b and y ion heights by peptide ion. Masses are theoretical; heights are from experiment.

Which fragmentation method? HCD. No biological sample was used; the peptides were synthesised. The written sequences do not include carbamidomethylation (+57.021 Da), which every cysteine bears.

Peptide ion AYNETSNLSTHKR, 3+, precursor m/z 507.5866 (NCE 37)
175.119 | 51.0 y1
220.640 | 4.0 y3++
235.108 | 26.0 b2
303.214 | 20.0 y2
314.680 | 5.0 y5++
349.151 | 5.0 b3
371.222 | 10.0 y6++
428.243 | 9.0 y7++
440.273 | 20.0 y3
471.759 | 27.0 y8++
522.283 | 29.0 y9++
541.320 | 27.0 y4
586.805 | 12.0 y10++
628.353 | 100.0 y5
643.826 | 17.0 y11++
741.437 | 44.0 y6
855.480 | 34.0 y7
942.512 | 46.0 y8
1043.559 | 41.0 y9
1172.602 | 5.0 y10

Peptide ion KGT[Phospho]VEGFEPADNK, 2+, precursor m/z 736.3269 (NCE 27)
147.113 | 13.0 y1
186.124 | 23.0 b2
261.156 | 90.0 y2
367.138 | 21.0 b3
376.183 | 16.0 y3
447.220 | 3.0 y4
466.206 | 10.0 b4
544.273 | 100.0 y5
595.249 | 26.0 b5
652.270 | 5.0 b6
673.315 | 16.0 y6
799.339 | 16.0 b7
820.384 | 7.0 y7
877.405 | 40.0 y8
928.381 | 85.0 b8
1006.448 | 38.0 y9
1096.471 | 17.0 b10
1105.516 | 35.0 y10
1211.498 | 60.0 b11
1325.541 | 12.0 b12
1343.552 | 11.0 y12

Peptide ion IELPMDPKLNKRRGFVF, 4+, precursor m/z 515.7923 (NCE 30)
166.086 | 18.0 y1
243.134 | 24.0 b2
356.218 | 2.0 b3
391.227 | 1.0 y6++
453.271 | 1.0 b4
454.610 | 53.0 y11+++
455.275 | 12.0 y7++
536.633 | 2.0 y13+++
568.838 | 10.0 y9++
568.984 | 100.0 y14+++
606.678 | 26.0 y15+++
625.346 | 2.0 y5
632.885 | 8.0 y10++
649.693 | 2.0 y16+++
681.412 | 34.0 y11++
738.925 | 14.0 y12++
804.446 | 16.0 y13++
852.972 | 29.0 y14++

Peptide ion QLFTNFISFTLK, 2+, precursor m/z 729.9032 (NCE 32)
147.113 | 27.0 y1
242.150 | 44.0 b2
260.197 | 26.0 y2
361.245 | 28.0 y3
389.218 | 17.0 b3
508.313 | 21.0 y4
595.345 | 85.0 y5
708.429 | 51.0 y6
855.497 | 49.0 y7
951.493 | 6.0 b8
969.540 | 49.0 y8
1070.588 | 64.0 y9
1199.609 | 9.0 b10
1217.656 | 100.0 y10